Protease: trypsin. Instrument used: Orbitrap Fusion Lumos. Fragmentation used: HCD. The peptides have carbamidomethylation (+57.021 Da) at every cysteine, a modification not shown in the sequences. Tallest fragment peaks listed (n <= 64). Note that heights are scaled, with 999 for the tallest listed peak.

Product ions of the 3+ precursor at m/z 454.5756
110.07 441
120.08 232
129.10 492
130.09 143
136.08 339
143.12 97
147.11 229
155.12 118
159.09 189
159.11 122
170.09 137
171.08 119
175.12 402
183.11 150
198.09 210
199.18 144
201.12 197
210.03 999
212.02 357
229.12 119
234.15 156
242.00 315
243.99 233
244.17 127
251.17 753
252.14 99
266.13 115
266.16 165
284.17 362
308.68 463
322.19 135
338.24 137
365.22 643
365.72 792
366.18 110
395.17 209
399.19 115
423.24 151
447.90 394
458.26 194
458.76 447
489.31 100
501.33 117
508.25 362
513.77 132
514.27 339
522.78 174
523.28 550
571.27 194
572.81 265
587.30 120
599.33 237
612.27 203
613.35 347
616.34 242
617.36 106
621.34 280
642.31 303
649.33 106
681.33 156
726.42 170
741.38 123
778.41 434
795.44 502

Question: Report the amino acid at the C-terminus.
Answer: It is lysine (K).

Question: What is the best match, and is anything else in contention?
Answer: HQELIVASSYSK - confident, 99%

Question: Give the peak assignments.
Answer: 129.10 -> y1-H2O | 110.07 -> imm. H | 508.25 -> b4 | 136.08 -> imm. Y | 642.31 -> y6 | 621.34 -> b5 | 147.11 -> y1 | 198.09 -> b3^2 | 395.17 -> b3 | 571.27 -> y5 | 234.15 -> y2 | 130.09 -> y1-NH3 | 741.38 -> y7 | 266.13 -> b2

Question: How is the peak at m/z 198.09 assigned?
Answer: m/z 198.09: b3^2, the first 3 residues (HQE), charge 2+.

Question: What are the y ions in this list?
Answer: y1, y2, y5, y6 and y7.